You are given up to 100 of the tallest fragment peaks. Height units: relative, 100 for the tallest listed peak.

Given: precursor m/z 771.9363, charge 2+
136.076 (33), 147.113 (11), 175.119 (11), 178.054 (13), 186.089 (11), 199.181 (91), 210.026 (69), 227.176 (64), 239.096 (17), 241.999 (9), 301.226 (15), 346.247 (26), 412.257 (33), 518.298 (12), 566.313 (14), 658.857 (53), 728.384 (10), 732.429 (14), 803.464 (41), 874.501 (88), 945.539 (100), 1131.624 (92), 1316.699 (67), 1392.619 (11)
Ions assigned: 147.113 is y1, 186.089 is internal GQ, 199.181 is a2, 227.176 is b2, 346.247 is y3, 412.257 is b4, 518.298 is y5, 566.313 is y11²⁺, 658.857 is y13²⁺, 732.429 is y7, 803.464 is y8, 874.501 is y9, 945.539 is y10, 1131.624 is y11, 1316.699 is y13
Suggested sequence: LIGQWAAATLGDKAK
Estimated confidence: confident
Elemental formula: C70H115N19O20
Calculated monoisotopic mass: 1541.8566 Da
Mass error: +1.0 ppm
Matched intensity: 79%
Bonds covered: 9 of 14
Neutral mass: 1541.858 Da
Order not fixed by the main ion series: G3-Q4, T9-L10, G11-D12, K13-A14

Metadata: For digestion, trypsin was used. Tandem mass spectra were obtained on Q Exactive.